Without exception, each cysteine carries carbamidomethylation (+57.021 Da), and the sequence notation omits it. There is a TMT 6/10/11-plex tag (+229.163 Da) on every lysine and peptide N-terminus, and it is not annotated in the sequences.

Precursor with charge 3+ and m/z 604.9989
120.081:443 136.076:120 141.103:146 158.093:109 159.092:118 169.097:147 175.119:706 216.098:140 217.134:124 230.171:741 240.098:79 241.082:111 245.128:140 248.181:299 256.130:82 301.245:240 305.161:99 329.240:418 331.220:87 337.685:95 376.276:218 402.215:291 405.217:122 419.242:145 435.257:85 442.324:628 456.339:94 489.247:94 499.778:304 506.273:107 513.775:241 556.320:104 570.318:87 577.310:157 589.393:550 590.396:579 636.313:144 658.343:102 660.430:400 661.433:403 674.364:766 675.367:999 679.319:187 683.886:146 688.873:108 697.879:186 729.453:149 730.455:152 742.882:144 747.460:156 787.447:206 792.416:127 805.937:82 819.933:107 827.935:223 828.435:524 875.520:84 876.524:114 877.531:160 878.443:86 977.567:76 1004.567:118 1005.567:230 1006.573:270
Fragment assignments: 674.364 [y_6] | 230.171 [intact tag] | 175.119 [y_1] | 442.324 [b_2] | 589.393 [b_3] | 120.081 [F immonium] | 329.240 [b_1] | 660.430 [b_4] | 402.215 [y_3-NH3] | 301.245 [a_1] | 787.447 [y_7] | 577.310 [y_5] | 747.460 [b_5] | 729.453 [b_5-H2O] | 169.097 [internal PA] | 141.103 [internal PA-CO] | 419.242 [y_3] | 742.882 [y_13 2+] | 216.098 [internal SQ] | 245.128 [y_4-NH3 2+] | 158.093 [y_1-NH3] | 506.273 [y_4] | 305.161 [y_2-NH3] | 337.685 [y_6 2+] | 489.247 [y_4-NH3] | 875.520 [b_6] | 256.130 [internal PAS]
Candidates:
1. VLFASQEIPASPFR + a sodium ion in place of a proton (+21.982 Da) (site open) [90%]
From protein: Filamin-B (FLNB, O75369)
Protein positions: 823-836
Protein's organism: Homo sapiens
Precursor neutral mass: 1811.975 Da

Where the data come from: The sample was obtained from Homo sapiens. Conditions of this sample: material: lung tissue; clinical group: never-smoker lung adenocarcinoma without EGFR or ALK alteration; extract: tryptic peptides, high-pH reversed-phase fraction, global proteome; fraction: 22. Proteolysis: trypsin. MS/MS on Q Exactive, fragmentation by HCD.